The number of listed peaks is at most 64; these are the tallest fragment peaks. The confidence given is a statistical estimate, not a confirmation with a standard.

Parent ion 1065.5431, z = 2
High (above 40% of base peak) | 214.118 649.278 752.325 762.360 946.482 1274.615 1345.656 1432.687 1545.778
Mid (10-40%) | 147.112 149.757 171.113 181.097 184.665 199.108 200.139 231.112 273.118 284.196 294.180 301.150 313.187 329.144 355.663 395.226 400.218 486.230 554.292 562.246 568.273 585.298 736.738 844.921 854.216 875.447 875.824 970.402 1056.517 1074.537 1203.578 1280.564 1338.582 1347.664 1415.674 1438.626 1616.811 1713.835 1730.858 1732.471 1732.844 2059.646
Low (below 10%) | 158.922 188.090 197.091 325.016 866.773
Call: VNVSNALSAAEQALLSGNEDK - strong
Modifications: none; Mass error: +5.4 ppm; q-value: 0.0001; Protein: IQ motif containing GTPase activating protein 1 (IQGAP1, A0A671W2W0); Location: 398-418; Measured neutral mass: 2129.072 Da
Labelled peaks: 147.112 -> y(1)+; 197.091 -> b(2)-NH3+; 214.118 -> b(2)+; 273.118 -> int SNA; 301.150 -> int NVS; 313.187 -> b(3)+; 329.144 -> int AEQ; 400.218 -> b(4)+; 562.246 -> y(5)+; 568.273 -> b(6)-NH3+; 585.298 -> b(6)+; 649.278 -> y(6)+; 762.360 -> y(7)+; 875.447 -> y(8)+; 946.482 -> y(9)+; 1074.537 -> y(10)+; 1203.578 -> y(11)+; 1274.615 -> y(12)+; 1345.656 -> y(13)+; 1432.687 -> y(14)+; 1545.778 -> y(15)+; 1616.811 -> y(16)+; 1713.835 -> y(17)-NH3+; 1730.858 -> y(17)+

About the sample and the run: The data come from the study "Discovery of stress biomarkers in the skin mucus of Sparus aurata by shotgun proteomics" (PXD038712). Sample: Sparus aurata. Sample details: material: skin mucus; treatment: hypoxia. Protease used: trypsin. Acquisition was done on Q Exactive.